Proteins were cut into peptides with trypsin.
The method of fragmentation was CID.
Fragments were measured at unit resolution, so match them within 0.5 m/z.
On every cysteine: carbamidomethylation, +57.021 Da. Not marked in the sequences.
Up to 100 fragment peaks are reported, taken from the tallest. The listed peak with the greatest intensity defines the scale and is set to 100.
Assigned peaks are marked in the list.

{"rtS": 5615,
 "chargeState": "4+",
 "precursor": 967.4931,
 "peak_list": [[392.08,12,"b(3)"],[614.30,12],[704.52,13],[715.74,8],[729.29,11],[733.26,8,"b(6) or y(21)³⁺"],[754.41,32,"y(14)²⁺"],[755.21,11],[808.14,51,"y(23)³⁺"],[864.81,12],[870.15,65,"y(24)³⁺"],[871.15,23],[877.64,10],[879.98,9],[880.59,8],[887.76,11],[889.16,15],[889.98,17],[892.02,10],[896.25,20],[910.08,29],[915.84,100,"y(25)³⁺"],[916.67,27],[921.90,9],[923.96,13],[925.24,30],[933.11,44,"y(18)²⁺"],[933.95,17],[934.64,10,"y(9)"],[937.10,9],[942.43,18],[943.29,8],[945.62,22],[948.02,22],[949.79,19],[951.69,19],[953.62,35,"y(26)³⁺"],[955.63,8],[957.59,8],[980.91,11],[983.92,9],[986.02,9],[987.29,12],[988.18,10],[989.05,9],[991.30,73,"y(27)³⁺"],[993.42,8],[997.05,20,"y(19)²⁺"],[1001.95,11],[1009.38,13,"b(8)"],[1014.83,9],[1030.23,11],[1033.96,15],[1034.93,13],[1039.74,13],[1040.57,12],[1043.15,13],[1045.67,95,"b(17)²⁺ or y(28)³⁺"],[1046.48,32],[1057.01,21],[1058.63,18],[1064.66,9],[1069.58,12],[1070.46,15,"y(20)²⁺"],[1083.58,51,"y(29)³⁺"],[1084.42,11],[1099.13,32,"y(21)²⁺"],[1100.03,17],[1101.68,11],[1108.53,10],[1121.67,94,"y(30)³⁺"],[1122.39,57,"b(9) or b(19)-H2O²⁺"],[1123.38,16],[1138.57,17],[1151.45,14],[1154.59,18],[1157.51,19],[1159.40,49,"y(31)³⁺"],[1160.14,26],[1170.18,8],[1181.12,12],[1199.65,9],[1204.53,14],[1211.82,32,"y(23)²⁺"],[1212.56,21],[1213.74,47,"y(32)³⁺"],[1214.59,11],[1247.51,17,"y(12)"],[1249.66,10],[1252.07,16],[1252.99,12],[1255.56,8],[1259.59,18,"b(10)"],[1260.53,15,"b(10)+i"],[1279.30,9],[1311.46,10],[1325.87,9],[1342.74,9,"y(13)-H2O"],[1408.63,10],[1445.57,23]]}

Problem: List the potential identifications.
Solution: LDYLDLYLIHWPQGFQSGNVFLPTDDKGSILSSK
Chance of being right: 99%
Other candidates: none

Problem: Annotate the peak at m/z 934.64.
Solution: The peak at m/z 934.64 belongs to y(9), i.e. the last 9 residues (DKGSILSSK), charge 1+.

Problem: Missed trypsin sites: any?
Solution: Yes, 1; the enzyme did not cut after K27.